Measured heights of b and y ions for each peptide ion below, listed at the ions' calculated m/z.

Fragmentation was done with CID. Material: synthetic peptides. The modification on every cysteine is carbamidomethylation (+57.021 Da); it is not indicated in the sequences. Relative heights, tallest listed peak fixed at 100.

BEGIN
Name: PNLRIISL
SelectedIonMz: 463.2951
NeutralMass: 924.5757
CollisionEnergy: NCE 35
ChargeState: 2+
#m/z, intensità, assegnazione
132.102, 4, y1
212.103, 13, b2
219.134, 50, y2
241.148, 2, b4++
297.690, 12, b5++
325.187, 4, b3
332.218, 9, y3
354.232, 37, b6++
397.748, 100, b7++
445.302, 44, y4
481.288, 28, b4
594.372, 22, b5
601.403, 13, y5
707.456, 85, b6
714.487, 23, y6
794.488, 27, b7
828.530, 14, y7
END

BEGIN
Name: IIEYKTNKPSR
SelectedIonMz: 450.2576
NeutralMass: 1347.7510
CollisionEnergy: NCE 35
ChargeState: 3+
#m/z, intensità, assegnazione
227.175, 6, b2
359.204, 3, y3
415.746, 2, y7++
497.277, 12, y8++
561.799, 100, y9++
618.341, 11, y10++
END

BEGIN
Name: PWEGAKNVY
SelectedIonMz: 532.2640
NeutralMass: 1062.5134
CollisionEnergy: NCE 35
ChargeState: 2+
#m/z, intensità, assegnazione
182.081, 17, y1
281.150, 7, y2
284.139, 81, b2
297.666, 1, y5++
335.171, 2, b6++
392.193, 5, b7++
395.193, 4, y3
413.182, 43, b3
441.727, 74, b8++
470.203, 18, b4
483.738, 7, y8++
523.287, 32, y4
541.241, 34, b5
594.325, 6, y5
651.346, 61, y6
669.336, 38, b6
780.389, 100, y7
783.378, 11, b7
882.447, 52, b8
966.468, 21, y8
END

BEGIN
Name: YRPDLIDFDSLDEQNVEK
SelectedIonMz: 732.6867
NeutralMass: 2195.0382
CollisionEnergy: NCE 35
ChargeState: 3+
#m/z, intensità, assegnazione
276.155, 12, y2
320.172, 6, b2
375.224, 6, y3
379.713, 4, b6++
431.201, 6, y7++
437.227, 4, b7++
487.743, 4, y8++
489.267, 26, y4
510.761, 14, b8++
531.259, 12, y9++
532.251, 4, b4
568.275, 76, b9++
588.773, 6, y10++
611.791, 34, b10++
617.325, 22, y5
645.336, 24, b5
662.307, 12, y11++
668.333, 40, b11++
719.820, 6, y12++
746.368, 26, y6
758.420, 16, b6
776.362, 4, y13++
790.367, 30, b13++
832.904, 2, y14++
854.397, 46, b14++
861.395, 100, y7
873.446, 18, b7
911.418, 20, b15++
938.944, 4, y16++
960.952, 84, b16++
974.479, 16, y8
1016.995, 18, y17++
1020.515, 12, b8
1025.474, 70, b17++
1061.511, 14, y9
1135.542, 12, b9
1176.538, 6, y10
1222.574, 10, b10
END

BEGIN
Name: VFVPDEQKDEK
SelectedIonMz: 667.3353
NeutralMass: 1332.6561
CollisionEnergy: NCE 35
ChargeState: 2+
#m/z, intensità, assegnazione
247.144, 27, b2
276.155, 8, y2
346.213, 9, b3
391.182, 1, y3
494.733, 36, y8++
544.267, 34, y9++
617.801, 4, y10++
647.336, 2, y5
776.378, 5, y6
891.405, 3, y7
988.458, 100, y8
1058.515, 22, b9
1087.527, 9, y9
1187.558, 3, b10
END

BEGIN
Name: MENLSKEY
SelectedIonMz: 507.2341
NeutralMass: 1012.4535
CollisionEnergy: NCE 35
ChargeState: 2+
#m/z, intensità, assegnazione
182.081, 29, y1
261.090, 46, b2
311.124, 9, y2
375.133, 23, b3
377.193, 2, y6++
416.697, 18, b7++
439.219, 15, y3
441.714, 2, y7++
488.217, 27, b4
526.251, 56, y4
575.249, 12, b5
639.335, 23, y5
703.344, 19, b6
753.378, 100, y6
832.387, 61, b7
882.420, 17, y7
END

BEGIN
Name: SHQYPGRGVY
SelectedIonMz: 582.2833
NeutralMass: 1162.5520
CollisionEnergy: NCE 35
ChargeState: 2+
#m/z, intensità, assegnazione
182.081, 4, y1
225.098, 75, b2
335.651, 11, b6++
353.157, 46, b3
413.701, 8, b7++
442.212, 7, b8++
470.238, 2, y8++
491.746, 100, b9++
494.272, 1, y4
516.220, 45, b4
538.767, 20, y9++
551.294, 13, y5
613.273, 1, b5
648.346, 93, y6
811.410, 80, y7
826.395, 2, b7
883.417, 1, b8
939.468, 89, y8
982.485, 8, b9
END

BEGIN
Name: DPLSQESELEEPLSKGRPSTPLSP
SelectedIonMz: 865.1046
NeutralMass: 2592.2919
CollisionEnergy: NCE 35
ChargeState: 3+
#m/z, intensità, assegnazione
326.171, 7, b3
413.203, 7, b4
514.287, 1, y5
541.262, 3, b5
563.814, 2, y11++
668.883, 15, y13++
670.304, 14, b6
698.372, 3, y7
733.404, 13, y14++
757.336, 5, b7
797.925, 20, y15++
841.910, 4, b15++
854.473, 6, y8
886.379, 4, b8
911.495, 5, y9
918.989, 9, y17++
948.471, 7, b17++
962.505, 34, y18++
999.463, 6, b9
1027.026, 37, y19++
1040.513, 2, b19++
1091.037, 61, b20++
1126.621, 5, y11
1128.505, 9, b10
1134.571, 100, y21++
1139.563, 3, b21++
1191.113, 17, y22++
1196.106, 53, b22++
1239.706, 83, y12
1257.548, 8, b11
1336.758, 1, y13
1467.685, 2, b13
END

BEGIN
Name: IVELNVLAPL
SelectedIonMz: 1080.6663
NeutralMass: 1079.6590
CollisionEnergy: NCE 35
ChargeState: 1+
#m/z, intensità, assegnazione
569.329, 2, b5
668.398, 7, b6
739.471, 18, y7
781.482, 9, b7
852.519, 100, b8
949.572, 2, b9
END

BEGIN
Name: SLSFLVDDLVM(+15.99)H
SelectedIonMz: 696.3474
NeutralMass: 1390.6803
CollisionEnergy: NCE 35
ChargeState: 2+
#m/z, intensità, assegnazione
288.155, 8, b3
303.112, 10, y2
402.181, 25, y3
435.224, 6, b4
479.239, 3, y8++
515.265, 11, y4
548.308, 23, b5
552.773, 15, y9++
596.289, 51, y10++
630.292, 34, y5
647.376, 27, b6
652.831, 8, y11++
745.319, 99, y6
762.403, 10, b7
844.387, 100, y7
877.430, 6, b8
957.471, 45, y8
990.514, 12, b9
1089.583, 8, b10
1104.539, 18, y9
1191.571, 17, y10
1236.618, 3, b11
END

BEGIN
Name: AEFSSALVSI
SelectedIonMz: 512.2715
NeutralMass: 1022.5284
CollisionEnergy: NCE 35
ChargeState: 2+
#m/z, intensità, assegnazione
201.087, 7, b2
219.134, 53, y2
318.202, 28, y3
348.155, 4, b3
431.286, 34, y4
435.187, 7, b4
502.324, 40, y5
522.219, 3, b5
589.356, 6, y6
593.257, 38, b6
676.388, 5, y7
706.341, 51, b7
805.409, 100, b8
823.456, 8, y8
892.441, 19, b9
END

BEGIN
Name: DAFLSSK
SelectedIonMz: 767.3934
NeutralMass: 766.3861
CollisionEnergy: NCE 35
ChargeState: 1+
#m/z, intensità, assegnazione
234.145, 6, y2
321.177, 67, y3
334.140, 68, b3
434.261, 43, y4
447.224, 27, b4
534.256, 22, b5
581.329, 39, y5
621.288, 7, b6
652.366, 100, y6
END

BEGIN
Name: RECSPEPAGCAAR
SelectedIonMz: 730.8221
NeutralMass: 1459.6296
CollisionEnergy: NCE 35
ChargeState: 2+
#m/z, intensità, assegnazione
246.156, 1, y2
286.151, 7, b2
317.193, 3, y3
428.685, 4, b7++
446.182, 6, b3
464.203, 2, b8++
464.719, 3, y9++
477.224, 5, y4
492.714, 1, b9++
533.214, 9, b4
534.245, 10, y5
572.729, 3, b10++
605.282, 6, y6
608.248, 5, b11++
630.266, 6, b5
643.766, 4, b12++
652.772, 3, y12++
702.335, 100, y7
759.309, 88, b6
831.378, 3, y8
927.399, 18, b8
928.431, 35, y9
984.420, 12, b9
1015.463, 8, y10
1144.451, 7, b10
1175.493, 19, y11
1215.488, 10, b11
1286.525, 24, b12
1304.536, 12, y12
END